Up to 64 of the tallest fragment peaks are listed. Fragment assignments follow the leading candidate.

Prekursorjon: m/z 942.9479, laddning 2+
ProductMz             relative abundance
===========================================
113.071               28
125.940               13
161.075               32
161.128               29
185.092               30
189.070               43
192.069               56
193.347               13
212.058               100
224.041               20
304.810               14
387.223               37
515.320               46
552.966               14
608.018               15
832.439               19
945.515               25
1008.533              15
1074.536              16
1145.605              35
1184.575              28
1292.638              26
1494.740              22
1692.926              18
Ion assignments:
* 387.223 = y3 +PE[Methyl]K
* 515.320 = y4 +K
* 832.439 = y7 +TTD
* 945.515 = y8 +I
* 1145.605 = y10 +AE
* 1494.740 = y13 +SDF
* 189.070 = b2 +GM
* 161.075 = a2
Candidate sequences:
* GMTTSDFAEITTDKPE[Methyl]K 0.35

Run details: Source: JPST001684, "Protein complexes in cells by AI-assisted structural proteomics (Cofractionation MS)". The sample was taken from Bacillus subtilis subsp. subtilis str. 168. The sample: strain: 168. The proteins had been digested by trypsin. Instrument = Q Exactive.